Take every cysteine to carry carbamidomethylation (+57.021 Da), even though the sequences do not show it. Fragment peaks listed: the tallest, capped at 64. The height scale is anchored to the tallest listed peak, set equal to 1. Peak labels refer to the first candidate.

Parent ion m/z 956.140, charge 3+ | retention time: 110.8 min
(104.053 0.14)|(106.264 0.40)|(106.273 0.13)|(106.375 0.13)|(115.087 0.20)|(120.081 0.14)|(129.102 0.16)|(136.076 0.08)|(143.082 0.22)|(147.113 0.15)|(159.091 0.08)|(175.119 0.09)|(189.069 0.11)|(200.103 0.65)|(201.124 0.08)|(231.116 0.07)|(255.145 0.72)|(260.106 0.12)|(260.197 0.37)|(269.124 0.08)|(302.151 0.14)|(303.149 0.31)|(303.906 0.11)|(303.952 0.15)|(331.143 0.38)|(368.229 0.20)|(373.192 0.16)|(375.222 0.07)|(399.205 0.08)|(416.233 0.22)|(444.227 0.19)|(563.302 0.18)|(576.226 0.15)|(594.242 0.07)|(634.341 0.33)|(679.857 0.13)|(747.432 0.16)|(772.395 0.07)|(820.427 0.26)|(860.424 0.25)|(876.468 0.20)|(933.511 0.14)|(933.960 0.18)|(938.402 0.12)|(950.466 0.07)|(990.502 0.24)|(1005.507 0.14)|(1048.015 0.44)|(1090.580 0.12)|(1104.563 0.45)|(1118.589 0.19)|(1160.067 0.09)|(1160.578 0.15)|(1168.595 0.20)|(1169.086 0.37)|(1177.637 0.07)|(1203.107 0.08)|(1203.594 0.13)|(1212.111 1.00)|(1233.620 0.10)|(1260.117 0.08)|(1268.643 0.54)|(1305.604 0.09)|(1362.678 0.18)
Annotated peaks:
  147.11 y1 +K
  260.20 y2 +L
  375.22 y3 +D
  563.30 y5 +ST
  634.34 y6 +A
  747.43 y7 +I
  876.47 y8 +E
  1005.51 y9 +E
  1118.59 y10 +L
  1233.62 y11 +D
  1362.68 y12 +E
  860.42 y15^2 +SRN
  933.96 y16^2 +F
  990.50 y17^2 +L
  1048.02 y18^2 +D
  1104.56 y19^2 +L
  1168.60 y20^2 +Q
  1212.11 y21^2 +S
  1268.64 y22^2 +L
  143.08 b2 +AA
  200.10 b3 +G
  331.14 b4 +M
  444.23 b5 +L
  772.40 b8 +SQL
  129.10 y1-18
  1160.07 y20-17^2
  1203.11 y21-18^2
  1203.59 y21-17^2
  1260.12 y22-17^2
  115.09 a2
  303.15 a4
  416.23 a5
  950.47 prec-17^3
  189.07 int. GM
  201.12 int. LS
  260.11 int. AGM
  302.15 int. GML
  373.19 int. AGML
  104.05 immonium M
  120.08 immonium F
  1160.58 y20-17^2+i
Likeliest peptide: AAGMLSQLDLFSRNEDLEEIASTDLK
Match confidence: almost certain
Alternatives: none in contention
Formula: C122H200N32O45S
Monoisotopic mass: 2865.4066 Da
Explained intensity: 71%
Protein: Immunoglobulin-binding protein 1 (Igbp1, Q61249)

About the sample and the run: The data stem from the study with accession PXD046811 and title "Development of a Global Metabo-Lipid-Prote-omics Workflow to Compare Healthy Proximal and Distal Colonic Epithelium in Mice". Material from Mus musculus was analysed. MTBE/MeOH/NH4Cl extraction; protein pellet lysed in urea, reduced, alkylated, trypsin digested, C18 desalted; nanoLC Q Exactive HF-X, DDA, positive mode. Recorded for this sample: genotype: wild type; health: healthy. Digestion enzyme: trypsin. Instrument used: Q Exactive HF-X. Fragmentation used: HCD.